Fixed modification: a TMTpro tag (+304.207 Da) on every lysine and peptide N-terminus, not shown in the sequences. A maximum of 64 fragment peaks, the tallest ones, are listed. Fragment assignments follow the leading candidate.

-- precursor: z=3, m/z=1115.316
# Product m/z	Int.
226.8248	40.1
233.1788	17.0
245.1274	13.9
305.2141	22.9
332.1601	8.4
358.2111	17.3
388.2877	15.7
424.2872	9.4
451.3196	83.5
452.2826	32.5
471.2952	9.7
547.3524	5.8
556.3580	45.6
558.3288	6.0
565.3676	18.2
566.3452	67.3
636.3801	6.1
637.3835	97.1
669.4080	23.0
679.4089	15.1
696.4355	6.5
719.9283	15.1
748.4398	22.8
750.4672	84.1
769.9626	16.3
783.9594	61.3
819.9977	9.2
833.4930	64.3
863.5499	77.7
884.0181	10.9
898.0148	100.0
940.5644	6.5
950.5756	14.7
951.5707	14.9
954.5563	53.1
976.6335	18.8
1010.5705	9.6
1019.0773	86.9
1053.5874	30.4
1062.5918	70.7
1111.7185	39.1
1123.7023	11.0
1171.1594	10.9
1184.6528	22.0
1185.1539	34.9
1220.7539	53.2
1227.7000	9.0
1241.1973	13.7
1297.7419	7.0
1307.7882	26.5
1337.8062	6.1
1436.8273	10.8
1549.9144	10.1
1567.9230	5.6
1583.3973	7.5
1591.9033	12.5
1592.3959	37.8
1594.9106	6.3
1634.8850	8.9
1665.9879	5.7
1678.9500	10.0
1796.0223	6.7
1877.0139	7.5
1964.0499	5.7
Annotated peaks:
451.3196: y1 +K
566.3452: y2 +D
637.3835: y3 +A
750.4672: y4 +L
863.5499: y5 +L
976.6335: y6 +I
1123.7023: y7 +F
1220.7539: y8 +P
1307.7882: y9 +S
1436.8273: y10 +E
1549.9144: y11 +L
1678.9500: y12 +E
452.2826: b1 +F
565.3676: b2 +I
679.4089: b3 +N
1111.7185: b4 +K
556.3580: b4++
1337.8062: b6 +PE
669.4080: b6++
719.9283: b7++ +T
748.4398: b8++ +G
783.9594: b9++ +A
1665.9879: b10 +V
833.4930: b10++
898.0148: b11++ +E
954.5563: b12++ +L
1019.0773: b13++ +E
1062.5918: b14++ +S
1184.6528: b16++ +PF
1241.1973: b17++ +I
1297.7419: b18++ +L
547.3524: b2-H2O
1010.5705: b13-NH3++
1053.5874: b14-H2O++
424.2872: a1
245.1274: int. PF
332.1601: int. SPF
358.2111: int. PFI
471.2952: int. PFIL
305.2141: cleaved tag
1185.1539: b16++ 13C
Top hit: FINKPETGAVELESPFILLADK (secure, 99%)
PTMs: only the fixed ones; Chemical formula: C137[13C]21H254N28[15N]6O43; Calculated monoisotopic mass: 3342.9261 Da; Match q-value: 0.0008; Measured neutral mass: 3342.926 Da; Order taken from the database: P5-E6

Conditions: For digestion, trypsin was used. Mass spectrometer: Orbitrap Fusion Lumos.